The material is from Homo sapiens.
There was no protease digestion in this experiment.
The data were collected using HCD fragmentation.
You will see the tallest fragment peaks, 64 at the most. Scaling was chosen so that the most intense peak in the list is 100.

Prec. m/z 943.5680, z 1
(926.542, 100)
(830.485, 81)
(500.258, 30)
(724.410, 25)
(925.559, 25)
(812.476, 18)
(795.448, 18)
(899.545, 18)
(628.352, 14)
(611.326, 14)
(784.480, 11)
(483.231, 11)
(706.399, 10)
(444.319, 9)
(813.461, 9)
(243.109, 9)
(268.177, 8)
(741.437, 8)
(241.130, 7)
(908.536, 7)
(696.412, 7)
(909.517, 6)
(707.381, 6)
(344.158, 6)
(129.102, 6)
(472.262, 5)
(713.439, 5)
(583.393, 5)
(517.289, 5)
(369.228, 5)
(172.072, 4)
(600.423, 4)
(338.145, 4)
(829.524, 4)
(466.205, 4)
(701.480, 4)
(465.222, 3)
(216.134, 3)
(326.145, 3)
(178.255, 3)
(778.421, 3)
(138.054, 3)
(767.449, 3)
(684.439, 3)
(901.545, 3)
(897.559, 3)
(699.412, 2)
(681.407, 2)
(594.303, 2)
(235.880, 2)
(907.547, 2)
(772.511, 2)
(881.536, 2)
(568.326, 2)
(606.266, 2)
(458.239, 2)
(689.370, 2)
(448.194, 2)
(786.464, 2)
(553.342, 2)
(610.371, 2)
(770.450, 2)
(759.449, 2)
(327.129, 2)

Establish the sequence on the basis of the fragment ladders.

With m/z 943.5680 and charge 1+, the precursor has a neutral mass of 942.561 Da.

y series, reading in from the C-terminus, initial value water plus a proton (19.018):
y 444.319: +425.301 = residues not identified by this step
y 600.423: +156.104 = R
y 772.511: +172.088 = a gap, perhaps A + T
y 829.524: +57.013 = G
From the final y ion to the whole peptide (MH+): 114.04 = N

b series, N-terminal end first, starting from the mass of a proton (1.007):
b2 172.072: +171.065 = a gap, perhaps G + N
b3 243.109: +71.037 = A
b4 344.158: +101.049 = T
b5 500.258: +156.100 = R
b6 628.352: +128.094 = K
b7 741.437: +113.085 = L/I
b8 812.476: +71.039 = A
MH+ - H2O - last b ion: 113.08 = L/I

The matched peptide reads NGATRKLAL and has a calculated mass of 942.561 Da. Caveat: nothing in these steps tells L from I.

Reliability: confident, 99%
Annotated peaks:
- 172.072: b_2
- 243.109: b_3
- 326.145: b_4-H2O
- 327.129: b_4-NH3
- 344.158: b_4
- 444.319: y_4
- 472.262: a_5
- 483.231: b_5-NH3
- 500.258: b_5
- 583.393: y_5-NH3
- 600.423: y_5
- 611.326: b_6-NH3
- 628.352: b_6
- 684.439: y_6-NH3
- 713.439: a_7
- 724.410: b_7-NH3
- 741.437: b_7
- 772.511: y_7
- 784.480: a_8
- 795.448: b_8-NH3
- 812.476: b_8
- 829.524: y_8
- 925.559: prec-H2O
- 926.542: prec-NH3